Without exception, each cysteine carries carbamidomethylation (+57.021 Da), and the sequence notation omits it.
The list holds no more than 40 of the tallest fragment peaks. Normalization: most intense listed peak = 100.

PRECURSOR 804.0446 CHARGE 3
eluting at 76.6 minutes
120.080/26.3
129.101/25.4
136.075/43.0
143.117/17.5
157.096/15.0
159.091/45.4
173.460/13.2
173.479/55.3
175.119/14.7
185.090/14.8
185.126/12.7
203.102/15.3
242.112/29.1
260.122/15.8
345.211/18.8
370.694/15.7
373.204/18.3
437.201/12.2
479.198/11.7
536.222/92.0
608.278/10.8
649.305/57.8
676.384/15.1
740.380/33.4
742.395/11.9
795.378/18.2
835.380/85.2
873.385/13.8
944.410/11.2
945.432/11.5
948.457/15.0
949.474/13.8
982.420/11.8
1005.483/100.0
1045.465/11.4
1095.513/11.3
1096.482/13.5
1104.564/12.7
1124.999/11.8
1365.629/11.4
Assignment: IASEETNQATCTVGLWIGCGSR 99%
PTMs: only the fixed ones
Intensity explained: 54%
Stretches of unproven order: I1-A2, S3-Q8, C11-T12, C19-S21
Explained peaks: 129.101 is int VG-28 | 157.096 is int VG | 159.091 is imm W | 175.119 is y1 | 185.126 is b2 | 479.198 is y4 | 536.222 is y5 | 649.305 is y6 | 835.380 is y7 | 873.385 is b8 | 944.410 is b9 | 948.457 is y8 | 1005.483 is y9 | 1045.465 is b10 | 1104.564 is y10 | 1365.629 is y12

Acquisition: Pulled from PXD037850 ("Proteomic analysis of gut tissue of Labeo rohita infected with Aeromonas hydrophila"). The sample analysed here came from Labeo rohita. SDS lysis, FASP trypsin digestion, C18 tip cleanup; 1 ug peptides on Easy-nLC 1200 with Orbitrap Fusion, 120 min gradient, DDA, label-free quantification. Sample conditions: material: intestine tissue; treatment: vehicle (PBS injection); time: 48 hours post infection. Digestion enzyme: trypsin. The spectra come from Orbitrap Fusion, and fragmentation was by HCD.